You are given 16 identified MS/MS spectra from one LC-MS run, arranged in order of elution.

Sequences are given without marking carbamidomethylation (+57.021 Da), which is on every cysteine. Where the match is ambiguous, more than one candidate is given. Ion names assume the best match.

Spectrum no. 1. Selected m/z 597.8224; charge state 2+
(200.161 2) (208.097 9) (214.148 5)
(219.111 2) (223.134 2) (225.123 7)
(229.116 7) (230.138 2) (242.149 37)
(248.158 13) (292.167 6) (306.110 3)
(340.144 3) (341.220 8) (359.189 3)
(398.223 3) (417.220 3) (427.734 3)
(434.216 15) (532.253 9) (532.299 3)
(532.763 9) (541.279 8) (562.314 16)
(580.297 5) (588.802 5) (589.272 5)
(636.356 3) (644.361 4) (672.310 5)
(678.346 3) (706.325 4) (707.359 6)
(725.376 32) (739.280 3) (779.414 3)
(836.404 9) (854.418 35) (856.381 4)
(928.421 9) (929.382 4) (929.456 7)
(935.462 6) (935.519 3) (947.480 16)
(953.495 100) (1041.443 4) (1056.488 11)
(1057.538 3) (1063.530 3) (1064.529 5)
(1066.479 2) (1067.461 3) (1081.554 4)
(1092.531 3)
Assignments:
mz,ion
248.158,y2+ +TK
562.314,y5+ +KGE
725.376,y6+ +Y
854.418,y7+ +E
953.495,y8+ +V
1081.554,y9+ +Q
541.279,y9++
242.149,b2+ +LQ
341.220,b3+ +V
947.480,b8+
359.189,y3-H2O+
707.359,y6-H2O+
836.404,y7-H2O+
1063.530,y9-H2O+
1064.529,y9-NH3+
532.763,y9-NH3++
225.123,b2-NH3+
929.456,b8-H2O+
229.116,int. VE
292.167,int. YK
Best match: LQVEYKGETK [0.99]

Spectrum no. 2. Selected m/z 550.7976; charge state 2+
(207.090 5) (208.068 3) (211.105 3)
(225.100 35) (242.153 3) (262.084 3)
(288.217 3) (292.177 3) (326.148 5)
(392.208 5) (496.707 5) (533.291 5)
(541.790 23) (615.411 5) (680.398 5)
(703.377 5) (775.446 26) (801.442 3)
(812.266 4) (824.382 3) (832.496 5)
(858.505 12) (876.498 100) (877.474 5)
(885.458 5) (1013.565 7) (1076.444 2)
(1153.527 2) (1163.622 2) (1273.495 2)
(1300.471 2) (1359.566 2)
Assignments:
mz,ion
615.411,y5+
775.446,y6+ +C
876.498,y7+ +T
1013.565,y8+ +H
225.100,b2+ +SH
326.148,b3+ +T
207.090,b2-H2O+
541.790,precursor-H2O++
Best match: SHTCTIILR [0.98]

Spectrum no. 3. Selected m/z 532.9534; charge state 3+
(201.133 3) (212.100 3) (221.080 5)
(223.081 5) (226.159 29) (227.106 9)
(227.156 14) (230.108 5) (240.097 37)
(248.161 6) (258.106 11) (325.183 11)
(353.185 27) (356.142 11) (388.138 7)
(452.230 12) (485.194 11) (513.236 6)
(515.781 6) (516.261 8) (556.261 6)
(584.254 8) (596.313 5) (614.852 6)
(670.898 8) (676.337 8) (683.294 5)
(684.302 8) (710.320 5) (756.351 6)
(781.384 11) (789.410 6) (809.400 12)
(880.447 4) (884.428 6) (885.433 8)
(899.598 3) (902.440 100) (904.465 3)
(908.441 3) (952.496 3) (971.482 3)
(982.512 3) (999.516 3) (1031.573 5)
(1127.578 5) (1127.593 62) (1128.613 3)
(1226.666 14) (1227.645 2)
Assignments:
mz,ion
248.161,y2+ +TK
902.440,y8+
515.781,y9++ +K
1127.593,y10+ +P
1226.666,y11+ +V
258.106,b2+ +EQ
884.428,y8-H2O+
885.433,y8-NH3+
240.097,b2-H2O+
353.185,b3-H2O+
904.465,b8-NH3+
388.138,int. EEE
584.254,int. PEEEV
Best match: EQIVPKPEEEVATK [0.90]

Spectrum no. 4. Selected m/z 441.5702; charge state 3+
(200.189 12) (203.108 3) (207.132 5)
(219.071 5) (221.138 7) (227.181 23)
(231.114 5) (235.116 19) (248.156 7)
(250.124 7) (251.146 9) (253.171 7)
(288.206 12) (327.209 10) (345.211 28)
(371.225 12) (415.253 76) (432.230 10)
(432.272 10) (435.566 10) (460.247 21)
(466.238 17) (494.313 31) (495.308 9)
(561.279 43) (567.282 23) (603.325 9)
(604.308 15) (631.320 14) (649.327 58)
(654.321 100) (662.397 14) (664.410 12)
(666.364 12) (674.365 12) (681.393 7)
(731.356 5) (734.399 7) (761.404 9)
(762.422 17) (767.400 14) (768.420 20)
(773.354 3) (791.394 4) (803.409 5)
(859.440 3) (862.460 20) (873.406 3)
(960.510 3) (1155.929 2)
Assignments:
mz,ion
248.156,y2+ +TK
345.211,y3+ +P
460.247,y4+ +D
561.279,y5+ +T
674.365,y6+ +L
761.404,y7+ +S
649.327,b5+
762.422,b6+ +L
432.230,b7++ +T
327.209,y3-H2O+
873.406,y8-NH3+
415.253,b3-H2O+
631.320,b5-H2O+
435.566,precursor-H2O+++
Best match: IRYESLTDPTK [0.99]

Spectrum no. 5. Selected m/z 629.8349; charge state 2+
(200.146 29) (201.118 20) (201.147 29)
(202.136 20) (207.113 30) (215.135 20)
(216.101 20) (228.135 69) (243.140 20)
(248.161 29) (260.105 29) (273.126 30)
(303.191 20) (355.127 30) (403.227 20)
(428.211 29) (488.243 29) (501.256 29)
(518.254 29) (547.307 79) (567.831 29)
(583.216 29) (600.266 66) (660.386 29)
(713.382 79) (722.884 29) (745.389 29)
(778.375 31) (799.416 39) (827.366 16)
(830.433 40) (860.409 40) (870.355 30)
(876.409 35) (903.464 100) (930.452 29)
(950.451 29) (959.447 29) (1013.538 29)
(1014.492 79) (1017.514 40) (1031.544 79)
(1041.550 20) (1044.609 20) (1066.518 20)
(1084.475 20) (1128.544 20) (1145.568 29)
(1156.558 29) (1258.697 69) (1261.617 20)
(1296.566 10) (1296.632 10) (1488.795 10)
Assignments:
mz,ion
248.161,y2+ +TK
547.307,y5+ +DAL
660.386,y6+ +L
903.464,y8+ +DQ
1031.544,y9+ +Q
1145.568,y10+ +N
228.135,b2+ +LN
1013.538,y9-H2O+
1014.492,y9-NH3+
1128.544,y10-NH3+
428.211,int. QLDA
Best match: LNQDQLDALTK [0.99]

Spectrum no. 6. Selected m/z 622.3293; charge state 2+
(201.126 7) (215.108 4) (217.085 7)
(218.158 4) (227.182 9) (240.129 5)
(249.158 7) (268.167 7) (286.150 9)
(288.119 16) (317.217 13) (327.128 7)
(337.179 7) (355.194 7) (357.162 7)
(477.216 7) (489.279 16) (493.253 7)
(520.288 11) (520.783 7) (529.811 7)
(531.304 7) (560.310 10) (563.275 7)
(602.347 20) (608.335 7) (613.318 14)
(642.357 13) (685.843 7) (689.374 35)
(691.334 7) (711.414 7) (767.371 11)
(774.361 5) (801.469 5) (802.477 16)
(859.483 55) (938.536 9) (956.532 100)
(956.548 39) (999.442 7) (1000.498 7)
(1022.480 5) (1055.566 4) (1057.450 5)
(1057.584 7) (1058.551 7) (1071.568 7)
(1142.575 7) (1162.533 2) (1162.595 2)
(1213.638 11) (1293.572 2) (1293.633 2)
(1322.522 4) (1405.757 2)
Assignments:
mz,ion
317.217,y3+ +VAK
602.347,y6+ +IGD
689.374,y7+ +S
802.477,y8+ +L
859.483,y9+ +G
956.548,y10+ +P
1057.584,y11+ +T
288.119,b3+ +GET
201.126,y2-NH3+
938.536,y10-H2O+
520.288,y11-H2O++
520.783,y11-NH3++
613.318,precursor-H2O++
355.194,int. PGLS
Best match: GETPGLSIGDVAK [0.99]

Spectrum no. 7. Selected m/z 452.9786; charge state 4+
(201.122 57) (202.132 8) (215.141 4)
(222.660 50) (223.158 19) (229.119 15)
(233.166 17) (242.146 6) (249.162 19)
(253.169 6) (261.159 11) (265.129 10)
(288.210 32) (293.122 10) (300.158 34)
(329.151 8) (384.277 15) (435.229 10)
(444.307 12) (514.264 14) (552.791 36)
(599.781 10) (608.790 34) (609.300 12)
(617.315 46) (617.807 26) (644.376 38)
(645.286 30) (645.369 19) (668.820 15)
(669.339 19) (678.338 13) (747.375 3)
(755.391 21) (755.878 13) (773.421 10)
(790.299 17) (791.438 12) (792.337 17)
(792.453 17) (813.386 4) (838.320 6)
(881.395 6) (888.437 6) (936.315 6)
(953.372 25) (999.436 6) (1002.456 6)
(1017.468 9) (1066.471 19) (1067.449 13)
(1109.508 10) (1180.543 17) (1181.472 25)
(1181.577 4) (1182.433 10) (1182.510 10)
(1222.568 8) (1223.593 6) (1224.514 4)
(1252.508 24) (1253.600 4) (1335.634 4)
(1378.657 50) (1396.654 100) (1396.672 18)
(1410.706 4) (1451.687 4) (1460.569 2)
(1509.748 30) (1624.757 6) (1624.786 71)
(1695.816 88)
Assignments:
mz,ion
444.307,y3+ +LRR
222.660,y3++
552.791,y8++
617.315,y9++ +E
1396.672,y10+ +Y
1509.748,y11+ +L
755.391,y11++
1624.786,y12+ +D
1695.816,y13+ +A
300.158,b3+ +IAD
608.790,y9-NH3++
1378.657,y10-H2O+
Best match: IADLYEEEMRDLRR [0.99]

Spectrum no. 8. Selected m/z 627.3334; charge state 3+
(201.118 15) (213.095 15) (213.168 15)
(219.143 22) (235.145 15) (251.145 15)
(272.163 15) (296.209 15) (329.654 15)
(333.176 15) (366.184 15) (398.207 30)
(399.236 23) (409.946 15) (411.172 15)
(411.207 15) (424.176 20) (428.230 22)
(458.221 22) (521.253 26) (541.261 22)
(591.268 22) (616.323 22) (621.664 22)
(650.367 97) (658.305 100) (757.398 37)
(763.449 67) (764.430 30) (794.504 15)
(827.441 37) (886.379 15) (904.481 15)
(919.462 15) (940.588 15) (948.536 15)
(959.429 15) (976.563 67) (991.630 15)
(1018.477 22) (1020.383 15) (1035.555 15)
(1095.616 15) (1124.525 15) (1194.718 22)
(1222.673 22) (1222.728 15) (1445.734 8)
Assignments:
mz,ion
521.253,y4+
658.305,y5+ +H
329.654,y5++
1018.477,y8+ +NFV
650.367,b6+
763.449,b7+ +I
976.563,b9+ +VN
1222.673,b11+ +FV
621.664,precursor-NH3+++
Best match: APIRPDIVNFVHTNMR [0.90]

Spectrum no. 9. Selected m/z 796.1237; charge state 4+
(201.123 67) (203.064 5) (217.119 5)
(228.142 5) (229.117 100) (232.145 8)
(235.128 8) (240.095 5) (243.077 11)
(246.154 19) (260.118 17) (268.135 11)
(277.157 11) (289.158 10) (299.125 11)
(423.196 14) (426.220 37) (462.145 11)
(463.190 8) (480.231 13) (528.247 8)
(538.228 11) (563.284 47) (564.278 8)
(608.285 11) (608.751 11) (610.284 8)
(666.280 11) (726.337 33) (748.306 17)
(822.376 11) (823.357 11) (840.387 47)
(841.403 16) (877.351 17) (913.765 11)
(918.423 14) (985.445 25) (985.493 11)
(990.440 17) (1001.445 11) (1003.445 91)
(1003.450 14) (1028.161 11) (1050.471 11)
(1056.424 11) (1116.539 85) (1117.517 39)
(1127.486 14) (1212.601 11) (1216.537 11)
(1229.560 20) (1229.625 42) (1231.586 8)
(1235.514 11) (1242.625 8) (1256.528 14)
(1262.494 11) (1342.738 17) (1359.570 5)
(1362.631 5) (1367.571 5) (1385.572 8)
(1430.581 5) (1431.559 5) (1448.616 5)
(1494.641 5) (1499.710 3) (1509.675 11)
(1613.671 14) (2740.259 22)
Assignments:
mz,ion
232.145,y2+ +GR
289.158,y3+ +G
426.220,y4+ +H
563.284,y5+ +H
726.337,y6+ +Y
840.387,y7+ +N
1003.450,y8+ +Y
1116.539,y9+ +L
1229.625,y10+ +I
913.765,y24+++
1028.161,y27+++ +EVD
229.117,b2+ +VE
1050.471,b10+
823.357,y7-NH3+
1212.601,y10-NH3+
201.123,a2+
277.157,int. YI
423.196,int. PSTH
Best match: VEVDPSTHGQFYGGDSYIILYNYHHGGR [0.90]

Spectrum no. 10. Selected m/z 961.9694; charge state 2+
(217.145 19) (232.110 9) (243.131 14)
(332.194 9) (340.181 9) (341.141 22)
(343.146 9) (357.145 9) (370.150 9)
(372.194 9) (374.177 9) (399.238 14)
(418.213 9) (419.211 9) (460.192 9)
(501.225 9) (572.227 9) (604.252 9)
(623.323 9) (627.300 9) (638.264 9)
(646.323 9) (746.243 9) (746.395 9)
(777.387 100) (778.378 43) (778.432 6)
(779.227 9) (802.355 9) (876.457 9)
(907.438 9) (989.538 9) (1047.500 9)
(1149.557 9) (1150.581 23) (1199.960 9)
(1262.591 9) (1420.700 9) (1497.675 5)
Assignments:
mz,ion
332.194,y3+ +GQK
623.323,y6+ +SGF
777.387,y8+ +PG
876.457,y9+ +V
989.538,y10+ +L
1149.557,y11+ +C
1420.700,y14+ +TGI
374.177,b3+ +MLE
1047.500,b9+
Best match: MLEETGICLVPGSGFGQK [0.90]

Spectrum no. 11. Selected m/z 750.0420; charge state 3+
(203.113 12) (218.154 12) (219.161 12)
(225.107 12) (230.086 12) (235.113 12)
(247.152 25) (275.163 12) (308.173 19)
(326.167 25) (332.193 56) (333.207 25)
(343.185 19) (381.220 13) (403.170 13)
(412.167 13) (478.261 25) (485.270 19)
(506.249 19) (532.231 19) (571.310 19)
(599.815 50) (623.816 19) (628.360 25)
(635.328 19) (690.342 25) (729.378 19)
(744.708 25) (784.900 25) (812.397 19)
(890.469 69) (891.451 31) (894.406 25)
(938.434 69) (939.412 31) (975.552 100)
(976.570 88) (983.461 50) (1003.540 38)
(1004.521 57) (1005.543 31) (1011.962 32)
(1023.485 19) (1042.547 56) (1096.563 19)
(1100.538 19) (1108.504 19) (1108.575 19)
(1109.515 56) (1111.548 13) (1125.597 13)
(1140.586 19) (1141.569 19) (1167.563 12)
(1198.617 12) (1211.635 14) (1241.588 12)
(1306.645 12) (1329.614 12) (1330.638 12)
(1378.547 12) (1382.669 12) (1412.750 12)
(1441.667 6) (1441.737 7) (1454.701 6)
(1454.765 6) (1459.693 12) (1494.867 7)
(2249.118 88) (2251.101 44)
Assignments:
mz,ion
218.154,y2+ +AK
332.193,y4+ +GG
938.434,y10+
343.185,b2+ +WR
506.249,b3+ +Y
690.342,b5+ +PS
890.469,b7+ +LS
1003.540,b8+ +L
1140.586,b9+ +H
326.167,b2-NH3+
478.261,a3+
308.173,int. LHG
Best match: WRYPSLSLHGIEGAFSDGGAK [0.90]

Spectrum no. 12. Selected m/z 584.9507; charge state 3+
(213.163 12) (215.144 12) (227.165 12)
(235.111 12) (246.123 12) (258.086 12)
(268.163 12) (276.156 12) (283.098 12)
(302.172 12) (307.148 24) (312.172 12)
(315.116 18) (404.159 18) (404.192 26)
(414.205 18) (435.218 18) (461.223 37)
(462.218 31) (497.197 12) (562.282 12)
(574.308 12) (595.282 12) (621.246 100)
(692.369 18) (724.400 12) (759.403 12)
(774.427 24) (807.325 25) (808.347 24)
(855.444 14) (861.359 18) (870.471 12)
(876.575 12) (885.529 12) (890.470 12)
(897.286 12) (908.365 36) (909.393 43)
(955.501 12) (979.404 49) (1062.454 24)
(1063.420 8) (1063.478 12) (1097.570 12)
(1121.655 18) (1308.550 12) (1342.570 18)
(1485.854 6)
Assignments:
mz,ion
307.148,y2+ +CK
404.192,y3+ +P
461.223,y4+ +G
621.246,y5+ +C
807.325,y6+ +W
908.365,y7+ +T
979.404,y8+ +A
1342.570,y11+ +DFT
213.163,b2+ +LV
774.427,b7+
1062.454,y9-H2O+
1063.420,y9-NH3+
Best match: LVVVDFTATWCGPCK [0.99]

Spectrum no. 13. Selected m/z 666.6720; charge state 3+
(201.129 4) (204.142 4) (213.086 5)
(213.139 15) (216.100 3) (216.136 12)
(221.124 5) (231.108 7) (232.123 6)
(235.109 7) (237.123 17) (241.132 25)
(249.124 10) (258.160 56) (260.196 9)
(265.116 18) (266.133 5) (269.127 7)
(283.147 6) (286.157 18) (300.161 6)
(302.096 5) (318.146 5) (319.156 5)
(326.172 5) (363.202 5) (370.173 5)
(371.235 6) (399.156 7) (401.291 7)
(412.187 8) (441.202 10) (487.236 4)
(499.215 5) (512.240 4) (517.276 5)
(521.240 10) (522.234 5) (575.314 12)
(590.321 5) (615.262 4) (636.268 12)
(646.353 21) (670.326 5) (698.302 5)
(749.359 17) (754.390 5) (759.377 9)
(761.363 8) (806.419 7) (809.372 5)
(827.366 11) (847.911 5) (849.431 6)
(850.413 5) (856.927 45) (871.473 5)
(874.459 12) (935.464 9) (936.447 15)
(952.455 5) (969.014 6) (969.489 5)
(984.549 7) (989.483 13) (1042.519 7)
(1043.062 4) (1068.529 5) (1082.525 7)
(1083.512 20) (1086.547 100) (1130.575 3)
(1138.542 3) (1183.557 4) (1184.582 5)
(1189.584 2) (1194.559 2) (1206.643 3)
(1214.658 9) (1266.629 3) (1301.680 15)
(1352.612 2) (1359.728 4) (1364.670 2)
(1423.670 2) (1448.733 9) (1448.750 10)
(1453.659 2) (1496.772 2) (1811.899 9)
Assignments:
mz,ion
260.196,y2+ +LK
575.314,y4+ +WE
646.353,y5+ +A
874.459,y7+ +ID
989.483,y8+ +D
1086.547,y9+ +P
1214.658,y10+ +K
1301.680,y11+ +S
1448.750,y12+ +F
806.419,y13++ +Y
856.927,y14++ +T
1811.899,y15+ +V
286.157,b2+ +WV
1423.670,b12+
371.235,y3-H2O+
1068.529,y9-H2O+
847.911,y14-H2O++
258.160,a2+
213.086,int. PD
216.136,int. SK
235.109,int. FS
237.123,int. TY-CO
265.116,int. TY
326.172,int. PDI
363.202,int. FSK
412.187,int. TYF
499.215,int. TYFS
Best match: WVTYFSKPDIDAWELK [0.99]

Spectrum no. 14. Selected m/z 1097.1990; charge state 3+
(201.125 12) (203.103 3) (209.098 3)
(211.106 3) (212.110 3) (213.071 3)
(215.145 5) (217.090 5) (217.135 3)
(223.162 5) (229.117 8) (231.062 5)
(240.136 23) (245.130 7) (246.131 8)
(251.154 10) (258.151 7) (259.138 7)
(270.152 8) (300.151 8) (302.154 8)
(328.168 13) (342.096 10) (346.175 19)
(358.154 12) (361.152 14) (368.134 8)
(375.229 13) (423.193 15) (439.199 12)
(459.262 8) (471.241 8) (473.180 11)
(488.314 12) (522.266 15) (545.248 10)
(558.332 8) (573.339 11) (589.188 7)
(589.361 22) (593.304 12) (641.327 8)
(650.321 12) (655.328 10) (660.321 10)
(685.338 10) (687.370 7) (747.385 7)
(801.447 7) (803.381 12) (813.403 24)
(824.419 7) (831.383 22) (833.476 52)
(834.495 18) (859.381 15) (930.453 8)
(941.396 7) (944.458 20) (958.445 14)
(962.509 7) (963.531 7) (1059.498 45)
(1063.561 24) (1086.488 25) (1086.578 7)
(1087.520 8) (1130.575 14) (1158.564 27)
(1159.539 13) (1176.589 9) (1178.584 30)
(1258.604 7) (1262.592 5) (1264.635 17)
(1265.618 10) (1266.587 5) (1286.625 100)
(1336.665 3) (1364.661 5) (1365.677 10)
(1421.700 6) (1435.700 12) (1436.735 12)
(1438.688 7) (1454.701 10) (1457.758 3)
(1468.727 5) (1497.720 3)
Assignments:
mz,ion
375.229,y3+ +VEK
488.314,y4+ +L
589.361,y5+ +T
833.476,y7+ +PF
962.509,y8+ +E
1063.561,y9+ +T
1178.584,y10+ +D
1364.661,y11+ +W
1421.700,y12+ +G
201.125,b2+ +TV
361.152,b3+ +C
831.383,b7+
944.458,b8+ +L
1059.498,b9+ +D
1158.564,b10+ +V
1286.625,b11+ +Q
1454.701,b13+ +PA
1365.677,b12-H2O+
1130.575,a10+
240.136,int. PAA
328.168,int. PFT-H2O
346.175,int. PFT
358.154,int. YGH
459.262,int. PFTL
558.332,int. PFTLV
687.370,int. PFTLVE
Best match: TVCIYGHLDVQPAAIDDGWDTEPFTLVEK [0.99]

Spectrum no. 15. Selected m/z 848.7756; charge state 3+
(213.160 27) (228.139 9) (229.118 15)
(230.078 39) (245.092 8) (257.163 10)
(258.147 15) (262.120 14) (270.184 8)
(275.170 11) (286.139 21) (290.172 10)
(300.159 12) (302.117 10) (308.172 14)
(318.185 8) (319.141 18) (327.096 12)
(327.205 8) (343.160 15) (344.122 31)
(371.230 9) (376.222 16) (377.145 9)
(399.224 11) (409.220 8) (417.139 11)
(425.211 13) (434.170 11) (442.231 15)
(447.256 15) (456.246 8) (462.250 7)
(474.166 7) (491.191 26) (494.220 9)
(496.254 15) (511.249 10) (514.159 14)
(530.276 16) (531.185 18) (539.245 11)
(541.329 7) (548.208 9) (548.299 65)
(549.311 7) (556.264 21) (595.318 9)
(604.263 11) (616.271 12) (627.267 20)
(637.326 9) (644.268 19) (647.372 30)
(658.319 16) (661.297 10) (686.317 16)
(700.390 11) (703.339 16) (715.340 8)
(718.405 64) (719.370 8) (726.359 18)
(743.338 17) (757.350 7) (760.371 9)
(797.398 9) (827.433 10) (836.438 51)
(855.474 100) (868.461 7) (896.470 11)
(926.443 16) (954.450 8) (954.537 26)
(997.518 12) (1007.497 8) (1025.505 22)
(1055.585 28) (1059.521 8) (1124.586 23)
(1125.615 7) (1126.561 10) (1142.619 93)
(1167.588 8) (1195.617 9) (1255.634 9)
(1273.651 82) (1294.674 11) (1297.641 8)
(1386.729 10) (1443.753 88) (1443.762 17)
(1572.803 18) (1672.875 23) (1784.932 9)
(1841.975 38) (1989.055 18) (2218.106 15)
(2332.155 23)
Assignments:
mz,ion
275.170,y2+ +QK
376.222,y3+ +T
447.256,y4+ +A
548.299,y5+ +T
647.372,y6+ +V
718.405,y7+ +A
855.474,y8+ +H
954.537,y9+ +V
1055.585,y10+ +T
1142.619,y11+ +S
1273.651,y12+ +M
637.326,y12++
1386.729,y13+ +L
1443.762,y14+ +G
1572.803,y15+ +E
836.438,y16++ +V
1784.932,y17+ +I
1841.975,y18+ +G
1989.055,y19+ +F
2218.106,y21+ +DN
2332.155,y22+ +N
213.160,b2+ +VI
327.205,b3+ +N
442.231,b4+ +D
556.264,b5+ +N
703.339,b6+ +F
760.371,b7+ +G
258.147,y2-NH3+
700.390,y7-H2O+
1124.586,y11-H2O+
1255.634,y12-H2O+
827.433,y16-H2O++
425.211,b4-NH3+
539.245,b5-NH3+
686.317,b6-NH3+
743.338,b7-NH3+
1126.561,b22-H2O++
229.118,int. VE
230.078,int. ND
262.120,int. NF
286.139,int. VEG
308.172,int. VHA
319.141,int. NFG
343.160,int. IND
344.122,int. NDN
377.145,int. DNF
399.224,int. GIVE
409.220,int. TVHA
491.191,int. NDNF
Best match: VINDNFGIVEGLMSTVHAVTATQK [0.99]

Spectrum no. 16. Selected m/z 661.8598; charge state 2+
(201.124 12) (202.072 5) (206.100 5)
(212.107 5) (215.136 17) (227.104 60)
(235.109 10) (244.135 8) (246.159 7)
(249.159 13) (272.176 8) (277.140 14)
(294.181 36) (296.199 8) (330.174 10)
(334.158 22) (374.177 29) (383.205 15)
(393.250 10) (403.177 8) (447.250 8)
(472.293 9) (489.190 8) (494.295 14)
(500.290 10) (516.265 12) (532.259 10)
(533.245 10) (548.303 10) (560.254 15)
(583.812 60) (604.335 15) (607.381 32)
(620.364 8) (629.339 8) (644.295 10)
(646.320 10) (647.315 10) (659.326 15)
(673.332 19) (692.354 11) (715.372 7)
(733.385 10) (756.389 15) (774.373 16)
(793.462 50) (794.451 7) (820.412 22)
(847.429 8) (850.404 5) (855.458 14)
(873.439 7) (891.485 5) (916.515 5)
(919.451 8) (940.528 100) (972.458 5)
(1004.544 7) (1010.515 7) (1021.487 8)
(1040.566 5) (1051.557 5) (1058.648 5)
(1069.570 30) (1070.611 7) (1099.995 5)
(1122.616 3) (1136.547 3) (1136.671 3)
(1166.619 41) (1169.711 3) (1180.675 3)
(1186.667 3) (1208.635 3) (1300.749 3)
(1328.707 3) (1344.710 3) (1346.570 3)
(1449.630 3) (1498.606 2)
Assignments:
mz,ion
294.181,y2+ +FK
393.250,y3+ +V
494.295,y4+ +T
607.381,y5+ +L
793.462,y6+ +W
940.528,y7+ +F
1069.570,y8+ +E
1166.619,y9+ +P
583.812,y9++
1051.557,y8-H2O+
560.254,int. PEFW
673.332,int. PEFWL
Best match: GVPEFWLTVFK [0.99]

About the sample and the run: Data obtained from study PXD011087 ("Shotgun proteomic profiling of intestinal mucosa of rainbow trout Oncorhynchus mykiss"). Sample from Oncorhynchus mykiss. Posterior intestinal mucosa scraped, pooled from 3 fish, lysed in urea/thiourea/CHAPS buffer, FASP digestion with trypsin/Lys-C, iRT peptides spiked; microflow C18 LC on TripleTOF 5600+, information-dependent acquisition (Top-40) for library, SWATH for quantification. Conditions of this sample: material: posterior intestinal mucosa; treatment: Yersinia ruckeri biotype 1 (CSF007-82) bath exposure; time: 3 days post exposure; extract: FASP tryptic digest. Protease: trypsin. The peptides were measured on TripleTOF 5600.